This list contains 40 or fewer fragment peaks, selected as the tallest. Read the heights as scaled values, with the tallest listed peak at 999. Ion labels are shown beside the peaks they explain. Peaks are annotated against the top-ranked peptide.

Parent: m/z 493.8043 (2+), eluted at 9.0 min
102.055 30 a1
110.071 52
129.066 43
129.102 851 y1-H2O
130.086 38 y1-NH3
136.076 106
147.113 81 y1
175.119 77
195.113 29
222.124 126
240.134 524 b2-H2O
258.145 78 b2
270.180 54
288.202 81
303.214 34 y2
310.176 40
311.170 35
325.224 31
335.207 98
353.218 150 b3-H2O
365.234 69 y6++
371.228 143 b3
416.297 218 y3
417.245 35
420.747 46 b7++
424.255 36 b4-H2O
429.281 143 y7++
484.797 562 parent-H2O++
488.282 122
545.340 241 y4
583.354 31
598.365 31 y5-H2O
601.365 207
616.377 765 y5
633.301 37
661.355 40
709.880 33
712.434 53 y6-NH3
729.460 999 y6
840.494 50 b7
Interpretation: EKLAELRK, 99%
Formula: C43H79N13O13 | Precursor mass error: +2.0 ppm | Matched intensity: 80% | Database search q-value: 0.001 | Source protein: Hypoxia up-regulated protein 1 (HYOU1, Q9Y4L1) | Residues: 796-803 | Taxon: Homo sapiens | Residues whose order the peaks leave open: none

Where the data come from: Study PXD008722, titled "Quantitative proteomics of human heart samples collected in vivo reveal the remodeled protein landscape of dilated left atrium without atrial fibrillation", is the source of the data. Sample from Homo sapiens. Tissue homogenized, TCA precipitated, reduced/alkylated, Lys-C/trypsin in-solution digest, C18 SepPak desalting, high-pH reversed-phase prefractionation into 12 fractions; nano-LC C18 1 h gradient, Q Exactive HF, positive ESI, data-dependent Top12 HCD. Sample conditions: material: right atrium biopsy; clinical group: mitral valve regurgitation; fraction: 7. Proteins were cut into peptides with trypsin. The experiment used HCD for fragmentation.